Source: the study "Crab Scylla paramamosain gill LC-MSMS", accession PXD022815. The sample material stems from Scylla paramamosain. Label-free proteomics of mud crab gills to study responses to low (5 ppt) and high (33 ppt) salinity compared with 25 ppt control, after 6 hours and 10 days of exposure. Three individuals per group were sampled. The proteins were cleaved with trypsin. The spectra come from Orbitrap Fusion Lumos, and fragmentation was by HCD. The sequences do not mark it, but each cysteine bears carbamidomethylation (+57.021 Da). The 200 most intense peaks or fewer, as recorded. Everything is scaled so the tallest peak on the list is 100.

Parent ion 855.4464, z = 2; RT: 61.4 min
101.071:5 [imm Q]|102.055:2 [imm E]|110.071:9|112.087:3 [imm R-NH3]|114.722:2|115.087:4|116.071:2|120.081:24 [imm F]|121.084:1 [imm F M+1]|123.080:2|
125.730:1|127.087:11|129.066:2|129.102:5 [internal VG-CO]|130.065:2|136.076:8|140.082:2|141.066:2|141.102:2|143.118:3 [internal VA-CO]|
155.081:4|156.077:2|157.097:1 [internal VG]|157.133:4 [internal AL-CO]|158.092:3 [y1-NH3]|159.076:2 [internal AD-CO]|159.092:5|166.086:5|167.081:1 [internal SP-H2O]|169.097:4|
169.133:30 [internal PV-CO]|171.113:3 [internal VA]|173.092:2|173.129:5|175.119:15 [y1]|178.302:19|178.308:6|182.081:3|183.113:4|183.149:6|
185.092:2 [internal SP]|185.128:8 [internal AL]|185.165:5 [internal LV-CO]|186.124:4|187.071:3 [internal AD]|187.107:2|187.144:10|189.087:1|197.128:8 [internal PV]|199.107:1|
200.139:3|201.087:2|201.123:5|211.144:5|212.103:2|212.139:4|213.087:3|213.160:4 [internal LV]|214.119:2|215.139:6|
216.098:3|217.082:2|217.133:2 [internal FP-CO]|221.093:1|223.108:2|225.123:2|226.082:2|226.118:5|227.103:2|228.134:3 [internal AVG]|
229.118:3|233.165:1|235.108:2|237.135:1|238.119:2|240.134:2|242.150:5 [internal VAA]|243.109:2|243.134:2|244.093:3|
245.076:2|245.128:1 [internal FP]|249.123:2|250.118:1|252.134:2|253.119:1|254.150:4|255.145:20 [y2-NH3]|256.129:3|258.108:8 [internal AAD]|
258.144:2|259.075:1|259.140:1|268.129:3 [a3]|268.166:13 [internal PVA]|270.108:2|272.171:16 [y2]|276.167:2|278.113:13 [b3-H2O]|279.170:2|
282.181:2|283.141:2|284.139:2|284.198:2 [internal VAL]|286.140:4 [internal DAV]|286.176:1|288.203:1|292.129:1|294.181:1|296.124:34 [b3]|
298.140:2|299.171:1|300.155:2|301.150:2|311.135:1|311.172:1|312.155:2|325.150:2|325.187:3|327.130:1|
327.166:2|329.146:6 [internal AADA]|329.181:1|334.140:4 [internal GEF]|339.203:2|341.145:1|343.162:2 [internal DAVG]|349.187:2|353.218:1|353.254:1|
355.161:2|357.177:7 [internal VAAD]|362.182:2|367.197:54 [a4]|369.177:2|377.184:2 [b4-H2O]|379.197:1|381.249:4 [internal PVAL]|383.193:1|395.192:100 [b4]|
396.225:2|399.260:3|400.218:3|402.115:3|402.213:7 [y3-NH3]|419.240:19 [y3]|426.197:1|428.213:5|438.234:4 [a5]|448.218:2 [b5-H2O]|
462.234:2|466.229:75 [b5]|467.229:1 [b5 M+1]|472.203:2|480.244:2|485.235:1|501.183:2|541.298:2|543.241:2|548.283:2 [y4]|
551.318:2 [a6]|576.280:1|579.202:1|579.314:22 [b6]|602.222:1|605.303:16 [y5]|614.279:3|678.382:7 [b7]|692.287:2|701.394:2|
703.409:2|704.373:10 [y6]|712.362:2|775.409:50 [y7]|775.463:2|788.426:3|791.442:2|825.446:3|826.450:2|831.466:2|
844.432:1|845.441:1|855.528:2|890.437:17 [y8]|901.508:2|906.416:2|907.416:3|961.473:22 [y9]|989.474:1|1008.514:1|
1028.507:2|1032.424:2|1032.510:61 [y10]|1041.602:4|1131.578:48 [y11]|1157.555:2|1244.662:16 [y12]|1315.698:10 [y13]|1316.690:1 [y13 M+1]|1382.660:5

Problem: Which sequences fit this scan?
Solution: (pyro)-QSPVALVAADAVGEFPR
How sure: near certain, 99%

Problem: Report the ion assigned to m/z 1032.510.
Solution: m/z: 1032.510 | Ion: y10 | Description: the last 10 residues (AADAVGEFPR), charge 1+

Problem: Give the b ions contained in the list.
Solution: b3, b4, b5, b6 and b7.

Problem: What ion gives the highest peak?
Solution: Ion b4 is the peak at m/z 395.192: the first 4 residues (QSPV), charge 1+.